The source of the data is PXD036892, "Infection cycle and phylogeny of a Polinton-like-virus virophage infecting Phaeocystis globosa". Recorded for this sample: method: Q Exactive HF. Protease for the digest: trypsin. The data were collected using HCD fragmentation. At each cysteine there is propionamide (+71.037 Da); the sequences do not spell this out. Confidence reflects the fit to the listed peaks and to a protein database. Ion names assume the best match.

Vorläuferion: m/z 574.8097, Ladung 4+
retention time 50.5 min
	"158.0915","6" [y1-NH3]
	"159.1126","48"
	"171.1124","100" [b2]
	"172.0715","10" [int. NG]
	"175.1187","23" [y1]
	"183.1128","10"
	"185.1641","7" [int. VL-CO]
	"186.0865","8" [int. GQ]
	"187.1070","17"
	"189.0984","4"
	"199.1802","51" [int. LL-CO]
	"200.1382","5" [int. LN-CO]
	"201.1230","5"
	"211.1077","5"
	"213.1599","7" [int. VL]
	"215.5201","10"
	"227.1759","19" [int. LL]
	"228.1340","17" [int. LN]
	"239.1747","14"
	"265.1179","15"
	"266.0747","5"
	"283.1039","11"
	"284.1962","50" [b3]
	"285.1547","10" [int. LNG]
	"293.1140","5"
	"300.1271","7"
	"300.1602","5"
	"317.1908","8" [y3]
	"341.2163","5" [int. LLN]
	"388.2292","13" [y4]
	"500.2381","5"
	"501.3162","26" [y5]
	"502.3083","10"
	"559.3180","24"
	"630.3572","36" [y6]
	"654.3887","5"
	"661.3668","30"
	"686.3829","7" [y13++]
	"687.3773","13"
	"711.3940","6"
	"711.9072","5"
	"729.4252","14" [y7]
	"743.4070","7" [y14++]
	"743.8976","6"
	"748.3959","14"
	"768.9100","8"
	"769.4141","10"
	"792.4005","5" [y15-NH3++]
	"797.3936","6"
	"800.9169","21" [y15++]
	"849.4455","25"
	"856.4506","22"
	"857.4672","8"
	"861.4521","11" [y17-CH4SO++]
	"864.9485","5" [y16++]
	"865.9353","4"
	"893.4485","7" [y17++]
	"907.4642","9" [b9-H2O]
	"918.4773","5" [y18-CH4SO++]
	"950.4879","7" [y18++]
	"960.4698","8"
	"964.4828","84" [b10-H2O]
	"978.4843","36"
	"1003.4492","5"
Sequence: AVLLNGQDNGGRPM(ox)KVEIAAAR [0.90] / AVLLNGQDNGGRP(ox)MKVEIAAAR [0.05]
PTMs: oxidation on M14
Chemical formula: C96H166N32O31S
Calculated mass: 2295.2117 Da
Explained intensity: 59%
Cleavages seen: 14 of 21
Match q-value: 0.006
Measured neutral mass: 2295.210 Da